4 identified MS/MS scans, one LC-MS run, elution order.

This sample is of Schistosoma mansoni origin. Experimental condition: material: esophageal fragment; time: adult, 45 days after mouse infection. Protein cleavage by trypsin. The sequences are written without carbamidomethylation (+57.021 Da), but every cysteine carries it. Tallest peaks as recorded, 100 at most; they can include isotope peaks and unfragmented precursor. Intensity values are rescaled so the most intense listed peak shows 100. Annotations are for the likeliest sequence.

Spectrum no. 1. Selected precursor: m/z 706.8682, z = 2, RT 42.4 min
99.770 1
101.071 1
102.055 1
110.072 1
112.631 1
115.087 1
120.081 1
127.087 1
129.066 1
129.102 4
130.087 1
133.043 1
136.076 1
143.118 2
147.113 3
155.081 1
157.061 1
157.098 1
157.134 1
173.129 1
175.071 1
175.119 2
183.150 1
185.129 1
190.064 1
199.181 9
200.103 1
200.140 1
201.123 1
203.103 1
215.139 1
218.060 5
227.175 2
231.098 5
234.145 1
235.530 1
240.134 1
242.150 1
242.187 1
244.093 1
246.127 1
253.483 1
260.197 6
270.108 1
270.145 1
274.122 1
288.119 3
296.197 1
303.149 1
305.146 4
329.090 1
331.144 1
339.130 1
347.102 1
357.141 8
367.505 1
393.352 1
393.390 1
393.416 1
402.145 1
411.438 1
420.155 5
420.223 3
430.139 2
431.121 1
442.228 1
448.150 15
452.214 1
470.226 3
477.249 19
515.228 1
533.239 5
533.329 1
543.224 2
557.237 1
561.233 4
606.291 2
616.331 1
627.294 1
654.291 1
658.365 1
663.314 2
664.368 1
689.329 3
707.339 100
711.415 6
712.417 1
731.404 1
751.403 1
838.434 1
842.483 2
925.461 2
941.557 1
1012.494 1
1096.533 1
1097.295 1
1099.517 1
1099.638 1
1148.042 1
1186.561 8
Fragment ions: 129.102 [y1-H2O], 130.087 [y1-NH3], 147.113 [y1], 199.181 [a2], 227.175 [b2], 234.145 [y2], 296.197 [b3-H2O], 533.329 [y5], 664.368 [y6], 751.403 [y7], 838.434 [y8], 925.461 [y9], 1012.494 [y10], 1099.517 [y11], 1186.561 [y12]
Peptide call: LLSSSSSSMLSVSK
P(correct): 0.99
Precursor mass error: -0.7 ppm; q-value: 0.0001; Measured neutral mass: 1411.722 Da

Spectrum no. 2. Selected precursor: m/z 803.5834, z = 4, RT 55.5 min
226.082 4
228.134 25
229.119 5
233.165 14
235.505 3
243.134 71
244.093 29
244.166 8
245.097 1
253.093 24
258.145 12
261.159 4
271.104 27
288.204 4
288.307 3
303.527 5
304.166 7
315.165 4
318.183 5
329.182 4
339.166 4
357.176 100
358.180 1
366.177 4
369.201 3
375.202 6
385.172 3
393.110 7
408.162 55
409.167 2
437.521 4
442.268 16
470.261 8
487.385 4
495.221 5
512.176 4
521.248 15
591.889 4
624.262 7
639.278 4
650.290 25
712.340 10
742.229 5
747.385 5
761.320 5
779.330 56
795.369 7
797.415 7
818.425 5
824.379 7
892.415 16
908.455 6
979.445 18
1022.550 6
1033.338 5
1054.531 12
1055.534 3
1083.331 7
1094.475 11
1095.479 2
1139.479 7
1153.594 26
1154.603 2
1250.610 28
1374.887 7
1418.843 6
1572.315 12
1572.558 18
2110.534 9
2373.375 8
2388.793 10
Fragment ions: 226.082 [internal-EN-H2O], 228.134 [internal-NI], 229.119 [internal-VE], 233.165 [internal-IF-CO], 243.134 [b2], 244.093 [internal-EN], 245.097 [internal-EN M+1], 253.093 [y2-H2O], 261.159 [internal-IF], 271.104 [y2], 304.166 [internal-FGV], 318.183 [internal-IFG], 329.182 [a3], 339.166 [b3-H2O], 357.176 [b3], 358.180 [b3 M+1], 366.177 [internal-IHD], 375.202 [internal-NIF], 408.162 [y3], 409.167 [y3 M+1], 442.268 [a4], 470.261 [b4], 495.221 [internal-EIHD], 521.248 [y4], 650.290 [y5], 761.320 [y6-H2O], 779.330 [y6], 892.415 [y7], 979.445 [y8], 1094.475 [y9], 1095.479 [y9 M+1]
Peptide call: IENIFGVEDDDSGHDTEEDDSLEEIHDH
P(correct): 0.90
Precursor mass error: +0.7 ppm; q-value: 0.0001; Measured neutral mass: 3210.304 Da

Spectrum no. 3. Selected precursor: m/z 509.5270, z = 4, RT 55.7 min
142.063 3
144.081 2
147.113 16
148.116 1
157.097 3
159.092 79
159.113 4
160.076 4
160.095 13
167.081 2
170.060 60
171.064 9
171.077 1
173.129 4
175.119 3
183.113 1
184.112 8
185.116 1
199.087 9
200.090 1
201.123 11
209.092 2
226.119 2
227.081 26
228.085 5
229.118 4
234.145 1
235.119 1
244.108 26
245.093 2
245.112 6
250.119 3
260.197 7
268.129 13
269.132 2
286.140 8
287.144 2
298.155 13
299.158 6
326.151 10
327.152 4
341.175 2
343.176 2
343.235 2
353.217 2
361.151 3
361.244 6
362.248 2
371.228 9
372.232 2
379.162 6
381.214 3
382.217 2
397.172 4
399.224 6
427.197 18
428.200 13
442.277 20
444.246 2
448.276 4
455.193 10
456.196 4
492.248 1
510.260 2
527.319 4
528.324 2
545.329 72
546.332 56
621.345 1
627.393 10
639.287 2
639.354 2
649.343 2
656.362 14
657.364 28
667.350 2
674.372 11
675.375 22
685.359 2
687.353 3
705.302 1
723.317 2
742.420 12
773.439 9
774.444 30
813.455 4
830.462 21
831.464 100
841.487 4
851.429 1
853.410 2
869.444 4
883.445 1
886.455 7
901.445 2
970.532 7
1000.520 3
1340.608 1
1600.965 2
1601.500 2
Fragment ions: 173.129 [a2], 175.119 [y1], 183.113 [b2-H2O], 201.123 [b2], 442.277 [y4], 444.246 [b4], 627.393 [y6], 742.420 [y7], 841.487 [y8], 970.532 [y9]
Peptide call: VTDKVFFDIEVDGKPLGR
P(correct): 0.90
Precursor mass error: +0.1 ppm; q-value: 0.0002; Measured neutral mass: 2034.079 Da

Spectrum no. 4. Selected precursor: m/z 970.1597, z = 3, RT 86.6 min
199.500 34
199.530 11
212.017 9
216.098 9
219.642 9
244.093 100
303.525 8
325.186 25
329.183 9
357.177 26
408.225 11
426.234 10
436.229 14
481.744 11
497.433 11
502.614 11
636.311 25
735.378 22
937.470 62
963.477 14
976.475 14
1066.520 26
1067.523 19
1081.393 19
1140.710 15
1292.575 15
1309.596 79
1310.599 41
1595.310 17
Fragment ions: 216.098 [a2], 244.093 [b2], 325.186 [internal-PLN], 329.183 [a3], 357.177 [b3], 426.234 [internal-PLNT], 436.229 [y3], 636.311 [y5], 735.378 [y6], 937.470 [y8], 1066.520 [y9], 1067.523 [y9 M+1], 1292.575 [y11-NH3], 1309.596 [y11], 1310.599 [y11 M+1]
Peptide call: DQIYSLELPLNTLVNEETTVAEFNR
P(correct): 0.90
Precursor mass error: +2.4 ppm; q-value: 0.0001; Measured neutral mass: 2907.457 Da